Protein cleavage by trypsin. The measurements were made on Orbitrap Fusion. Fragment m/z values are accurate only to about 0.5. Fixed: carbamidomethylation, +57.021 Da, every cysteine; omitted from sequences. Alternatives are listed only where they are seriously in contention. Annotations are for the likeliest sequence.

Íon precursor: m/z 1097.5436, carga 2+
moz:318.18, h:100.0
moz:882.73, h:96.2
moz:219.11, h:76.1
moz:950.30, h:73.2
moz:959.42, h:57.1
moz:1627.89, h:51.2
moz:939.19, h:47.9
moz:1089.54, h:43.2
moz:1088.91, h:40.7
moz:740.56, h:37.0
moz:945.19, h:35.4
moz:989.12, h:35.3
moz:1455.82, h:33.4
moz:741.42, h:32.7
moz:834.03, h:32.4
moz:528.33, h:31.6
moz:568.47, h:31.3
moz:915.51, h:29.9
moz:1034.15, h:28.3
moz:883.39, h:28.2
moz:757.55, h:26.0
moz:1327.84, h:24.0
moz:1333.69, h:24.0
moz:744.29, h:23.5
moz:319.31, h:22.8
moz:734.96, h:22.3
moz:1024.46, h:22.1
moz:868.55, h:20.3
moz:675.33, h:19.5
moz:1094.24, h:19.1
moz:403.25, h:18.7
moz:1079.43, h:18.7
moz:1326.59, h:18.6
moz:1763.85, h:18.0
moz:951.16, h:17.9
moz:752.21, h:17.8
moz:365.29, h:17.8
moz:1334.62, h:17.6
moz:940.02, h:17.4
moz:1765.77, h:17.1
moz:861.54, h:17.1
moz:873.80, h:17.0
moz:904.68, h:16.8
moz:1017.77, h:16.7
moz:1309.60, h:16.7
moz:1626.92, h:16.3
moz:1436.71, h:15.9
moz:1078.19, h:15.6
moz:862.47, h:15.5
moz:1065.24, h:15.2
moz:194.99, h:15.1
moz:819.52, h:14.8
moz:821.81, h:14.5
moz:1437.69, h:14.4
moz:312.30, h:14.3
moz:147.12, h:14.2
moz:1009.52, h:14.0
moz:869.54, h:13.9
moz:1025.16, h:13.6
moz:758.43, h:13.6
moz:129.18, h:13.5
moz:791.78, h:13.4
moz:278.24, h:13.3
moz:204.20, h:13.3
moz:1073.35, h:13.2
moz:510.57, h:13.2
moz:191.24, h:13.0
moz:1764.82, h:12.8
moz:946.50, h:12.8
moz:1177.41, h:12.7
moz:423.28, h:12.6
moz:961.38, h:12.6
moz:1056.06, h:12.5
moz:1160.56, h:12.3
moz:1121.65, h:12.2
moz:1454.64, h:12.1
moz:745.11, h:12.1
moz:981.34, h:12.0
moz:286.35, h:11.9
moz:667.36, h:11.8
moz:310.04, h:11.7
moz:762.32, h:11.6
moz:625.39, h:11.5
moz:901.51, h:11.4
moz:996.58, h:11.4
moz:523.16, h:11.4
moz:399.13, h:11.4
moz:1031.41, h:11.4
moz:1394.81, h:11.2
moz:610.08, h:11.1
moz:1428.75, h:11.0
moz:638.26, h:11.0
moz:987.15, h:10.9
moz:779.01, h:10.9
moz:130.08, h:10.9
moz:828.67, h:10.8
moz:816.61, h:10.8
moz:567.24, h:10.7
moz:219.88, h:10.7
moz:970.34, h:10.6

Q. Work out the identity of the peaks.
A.
129.18  y1-H2O
147.12  y1
191.24  a2
219.11  b2
278.24  y2
318.18  b3
365.29  y3
403.25  a4
528.33  y4
568.47  b5
625.39  b6
675.33  y5
740.56  b7
762.32  y6
834.03  b15++
861.54  y7
868.55  b8
869.54  b8 iso1
882.73  y15++
939.19  y16++
959.42  y8-NH3 or b17++
1088.91  precursor-H2O++
1121.65  b10
1326.59  y11
1333.69  b12
1334.62  b12 iso1
1436.71  y12-H2O
1454.64  y12
1626.92  y14
1763.85  y15
1764.82  y15 iso1

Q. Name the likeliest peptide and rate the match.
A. FAVIHGDQPRPDVSFYSMK
Match confidence: secure, 99%

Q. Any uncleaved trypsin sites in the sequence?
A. Missed cleavages: none.

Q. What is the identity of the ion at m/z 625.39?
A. The ion b6 accounts for m/z 625.39: the first 6 residues (FAVIHG), charge 1+.

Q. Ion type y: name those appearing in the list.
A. y1, y2, y3, y4, y5, y6, y7, y11, y12, y14, y15 and y16.

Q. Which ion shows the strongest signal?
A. You are looking at b3 at m/z 318.18, which corresponds to the first 3 residues (FAV), charge 1+.